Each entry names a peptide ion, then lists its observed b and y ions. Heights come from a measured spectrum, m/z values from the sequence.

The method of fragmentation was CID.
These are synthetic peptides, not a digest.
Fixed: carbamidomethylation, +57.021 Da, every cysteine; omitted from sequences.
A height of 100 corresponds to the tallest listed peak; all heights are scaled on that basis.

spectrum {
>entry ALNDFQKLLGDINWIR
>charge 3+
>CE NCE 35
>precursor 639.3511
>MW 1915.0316
Mass;I;assignment
185.128;1;b2
288.203;6;y2
294.666;1;y4++
299.171;1;b3
351.208;2;y5++
409.214;4;b7++
414.198;3;b4
437.233;5;y7++
465.756;19;b8++
474.282;13;y3
493.775;6;y8++
522.298;27;b9++
550.809;14;b10++
561.267;3;b5
588.325;51;y4
608.322;20;b11++
614.364;4;y10++
664.864;26;b12++
678.393;7;y11++
689.325;5;b6
701.409;12;y5
721.886;15;b13++
751.928;12;y12++
809.441;13;y13++
814.925;19;b14++
816.436;24;y6
817.420;16;b7
866.462;64;y14++
873.458;100;y7
923.005;1;y15++
930.504;31;b8
986.542;9;y8
1043.588;7;b9
1099.626;1;y9
1100.610;2;b10
1215.637;4;b11
1227.721;1;y10
1328.721;1;b12
1355.779;1;y11
1442.764;1;b13
1502.848;1;y12
}

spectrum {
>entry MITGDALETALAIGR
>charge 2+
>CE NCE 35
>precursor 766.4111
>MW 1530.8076
Mass;I;assignment
232.140;29;y2
245.132;7;b2
345.224;42;y3
346.180;12;b3
351.219;1;y7++
403.201;2;b4
415.740;1;y8++
416.262;72;y4
472.282;4;y9++
518.228;11;b5
529.346;45;y5
565.314;1;y11++
589.265;18;b6
600.383;33;y6
644.349;58;y13++
700.891;7;y14++
701.430;64;y7
702.349;53;b7
830.473;100;y8
831.392;52;b8
932.439;20;b9
943.557;58;y9
1003.477;27;b10
1014.594;33;y10
1116.561;45;b11
1129.621;11;y11
1186.643;27;y12
1187.598;50;b12
1287.690;46;y13
1300.682;75;b13
1357.703;7;b14
1400.774;1;y14
}

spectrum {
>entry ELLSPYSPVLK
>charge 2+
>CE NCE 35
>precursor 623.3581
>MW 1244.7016
Mass;I;assignment
243.134;7;b2
260.197;1;y2
272.179;1;y5++
353.710;1;y6++
356.218;6;b3
359.265;1;y3
402.237;20;y7++
443.250;12;b4
445.753;10;y8++
456.318;4;y4
502.295;3;y9++
540.303;1;b5
543.350;6;y5
558.837;1;y10++
703.366;1;b6
706.413;3;y6
790.398;1;b7
803.466;100;y7
887.451;1;b8
890.498;35;y8
986.519;1;b9
1003.582;13;y9
1099.603;2;b10
1116.666;1;y10
}

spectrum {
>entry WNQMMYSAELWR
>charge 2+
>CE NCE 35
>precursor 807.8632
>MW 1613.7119
Mass;I;assignment
301.130;10;b2
361.198;21;y2
381.201;3;y6++
429.188;18;b3
462.732;2;y7++
474.282;26;y3
528.253;3;y8++
560.229;26;b4
593.773;3;y9++
603.325;36;y4
674.362;64;y5
691.269;30;b5
761.394;85;y6
854.332;16;b6
924.457;100;y7
941.364;11;b7
1012.402;13;b8
1055.498;77;y8
1141.444;13;b9
1186.538;47;y9
1254.528;14;b10
1314.597;39;y10
1428.640;4;y11
1440.608;14;b11
}

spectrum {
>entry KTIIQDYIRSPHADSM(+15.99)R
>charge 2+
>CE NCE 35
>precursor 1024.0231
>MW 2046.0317
Mass;I;assignment
409.186;1;y3
456.318;1;b4
488.279;1;b8++
524.213;1;y4
536.751;1;y9++
566.330;1;b9++
584.377;1;b5
593.293;2;y10++
595.250;1;y5
609.846;1;b10++
699.404;12;b6
732.309;1;y6
732.338;1;y12++
762.420;1;b13++
796.368;2;y13++
829.362;1;y7
862.467;100;b7
863.450;36;b15++
909.452;2;y15++
916.394;23;y8
959.976;53;y16++
975.551;2;b8
1072.495;2;y9
1131.652;1;b9
1185.579;36;y10
1218.684;1;b10
1315.737;1;b11
1348.643;14;y11
1523.833;1;b13
1591.728;3;y13
1725.892;1;b15
1872.927;3;b16
}

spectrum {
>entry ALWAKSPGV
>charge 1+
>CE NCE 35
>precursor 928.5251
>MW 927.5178
Mass;I;assignment
272.160;1;y3
359.193;1;y4
371.208;17;b3
442.245;40;b4
487.287;5;y5
558.325;4;y6
570.340;25;b5
657.372;100;b6
744.404;4;y7
754.425;3;b7
811.446;5;b8
857.488;1;y8
}

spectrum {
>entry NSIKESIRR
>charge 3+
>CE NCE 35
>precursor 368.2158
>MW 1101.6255
Mass;I;assignment
166.114;1;y2++
175.119;8;y1
202.082;7;b2
222.134;1;b4++
222.656;1;y3++
266.172;32;y4++
315.166;6;b3
330.172;70;b6++
330.693;70;y5++
331.220;8;y2
394.741;44;y6++
443.261;2;b4
444.304;21;y3
451.283;100;y7++
464.764;7;b8++
494.799;49;y8++
531.336;1;y4
572.304;4;b5
659.336;1;b6
660.379;1;y5
772.420;1;b7
788.474;1;y6
}

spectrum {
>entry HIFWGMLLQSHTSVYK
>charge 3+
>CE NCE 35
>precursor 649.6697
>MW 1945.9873
Mass;I;assignment
205.126;1;y3++
251.150;14;b2
299.166;2;y5++
310.176;13;y2
321.163;1;b5++
367.695;2;y6++
398.219;2;b3
409.245;5;y3
411.211;2;y7++
443.226;6;b7++
475.241;5;y8++
496.277;4;y4
499.768;6;b8++
563.797;5;b9++
584.298;11;b4
588.325;13;y10++
597.324;10;y5
607.313;6;b10++
641.319;36;b5
653.845;1;y11++
675.842;3;b11++
682.356;8;y12++
726.366;5;b12++
734.383;9;y6
769.882;3;b13++
772.360;18;b6
819.417;10;b14++
821.415;14;y7
848.929;100;y14++
885.444;20;b7
900.948;10;b15++
905.471;18;y15++
949.474;12;y8
998.528;4;b8
1062.558;8;y9
1126.587;1;b9
1175.642;2;y10
1213.619;2;b10
1306.682;1;y11
1363.704;1;y12
}

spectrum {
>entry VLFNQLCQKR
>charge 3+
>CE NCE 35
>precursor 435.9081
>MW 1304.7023
Mass;I;assignment
152.111;1;y2++
175.119;1;y1
213.160;7;b2
216.140;1;y3++
296.155;1;y4++
303.214;1;y2
352.697;1;y5++
360.228;1;b3
416.727;1;y6++
431.272;1;y3
473.748;3;y7++
474.271;2;b4
547.282;100;y8++
566.303;1;b9++
591.303;1;y4
602.330;1;b5
603.824;10;y9++
704.387;1;y5
715.414;1;b6
832.446;1;y6
1003.503;1;b8
}

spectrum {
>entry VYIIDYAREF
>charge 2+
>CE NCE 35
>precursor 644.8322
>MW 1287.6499
Mass;I;assignment
263.139;69;b2
295.129;8;y2
343.169;1;y5++
376.223;62;b3
451.230;36;y3
457.224;1;y7++
489.307;28;b4
497.771;8;b8++
513.766;18;y8++
522.267;37;y4
562.293;44;b9++
595.298;6;y9++
604.334;24;b5
685.330;39;y5
767.397;16;b6
800.357;97;y6
838.435;18;b7
913.441;100;y7
994.536;38;b8
1026.526;72;y8
1123.578;29;b9
1189.589;2;y9
}

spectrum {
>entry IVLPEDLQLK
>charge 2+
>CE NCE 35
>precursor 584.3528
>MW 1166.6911
Mass;I;assignment
213.160;27;b2
260.197;1;y2
326.244;21;b3
373.208;1;y6++
388.255;1;y3
421.735;14;y7++
423.297;1;b4
478.277;67;y8++
501.340;1;y4
527.811;1;y9++
552.339;1;b5
616.366;1;y5
667.366;1;b6
745.409;2;y6
780.450;1;b7
842.462;100;y7
908.509;1;b8
955.546;39;y8
1021.593;1;b9
1054.614;1;y9
}

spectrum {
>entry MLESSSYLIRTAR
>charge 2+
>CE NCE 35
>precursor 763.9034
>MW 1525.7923
Mass;I;assignment
245.132;5;b2
246.156;3;y2
347.204;12;y3
365.240;1;y6++
374.174;6;b3
446.772;3;y7++
461.206;4;b4
490.288;8;y8++
503.305;6;y4
533.804;3;y9++
548.238;1;b5
577.320;100;y10++
616.389;7;y5
635.271;1;b6
641.329;1;b11++
641.841;14;y11++
698.383;9;y12++
729.473;5;y6
798.334;1;b7
892.536;4;y7
911.418;4;b8
979.568;5;y8
1024.502;5;b9
1066.600;3;y9
1153.632;5;y10
1180.603;11;b10
1281.651;5;b11
1282.675;5;y11
1352.688;27;b12
1395.759;1;y12
}

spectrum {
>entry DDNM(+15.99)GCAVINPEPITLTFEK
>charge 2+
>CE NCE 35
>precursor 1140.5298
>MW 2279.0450
Mass;I;assignment
423.224;3;y3
492.139;1;b4
524.271;6;y4
549.161;1;b5
637.356;3;y5
701.385;1;y12++
709.192;2;b6
738.403;10;y6
780.229;5;b7
786.438;1;y14++
851.487;1;y7
866.453;2;y15++
879.297;16;b8
948.540;28;y8
968.481;3;y17++
992.381;33;b9
1025.503;3;y18++
1077.583;4;y9
1106.424;25;b10
1174.635;83;y10
1203.477;1;b11
1288.678;100;y11
1332.520;10;b12
1401.762;44;y12
1429.572;1;b13
1500.831;13;y13
1542.656;4;b14
1571.868;5;y14
1643.704;1;b15
1731.899;1;y15
1756.788;4;b16
1788.920;2;y16
1857.836;2;b17
1935.955;1;y17
}